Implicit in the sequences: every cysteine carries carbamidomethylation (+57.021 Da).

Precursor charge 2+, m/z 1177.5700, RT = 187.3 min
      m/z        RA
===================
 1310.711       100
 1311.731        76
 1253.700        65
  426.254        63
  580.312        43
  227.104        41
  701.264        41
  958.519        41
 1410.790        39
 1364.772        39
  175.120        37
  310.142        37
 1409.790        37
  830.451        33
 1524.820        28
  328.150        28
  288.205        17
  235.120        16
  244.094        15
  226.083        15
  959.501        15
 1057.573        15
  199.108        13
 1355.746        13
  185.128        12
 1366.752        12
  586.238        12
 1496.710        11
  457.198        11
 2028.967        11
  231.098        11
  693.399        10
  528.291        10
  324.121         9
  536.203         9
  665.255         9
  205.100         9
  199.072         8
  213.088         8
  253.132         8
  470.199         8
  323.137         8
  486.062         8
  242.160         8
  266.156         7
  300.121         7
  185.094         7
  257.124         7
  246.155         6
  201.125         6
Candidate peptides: {"ENPETEEDVGPVVQHIYELR at M+1": "fairly confident"}
Formula: C102H157N27O37
Monoisotopic mass: 2352.1234 Da
Cleavages seen: 12 of 19
Protein match: Integrin alpha-V (ITGAV, P06756)
Protein positions: 794-813
Order not shown by the fragments: E1-N2, P3-E7, P11-V12, Y17-E18
Peak assignments: {"y1": 175.120, "int. PE-CO": 199.108, "int. ET-H2O": 213.088, "b2-H2O": 226.083, "int. PE": 227.104, "int. ET": 231.098, "b2": 244.094, "y2": 288.205, "int. PET-H2O": 310.142, "b3-H2O": 323.137, "b3-NH3": 324.121, "int. PET": 328.150, "int. PETE": 457.198, "y4": 580.312, "int. PETEE": 586.238, "y5": 693.399, "int. PETEED": 701.264, "y6": 830.451, "y7": 958.519, "y8": 1057.573, "y10": 1253.700, "y11": 1310.711, "y12": 1409.790, "y12 iso1": 1410.790, "y13": 1524.820}

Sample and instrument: Species: Homo sapiens. The sample: material: eutopic endometrial stromal cells; method: SILAC spike-in standard, Q Exactive LC-MS/MS. The enzyme used for digestion was trypsin. The fragments were produced by HCD.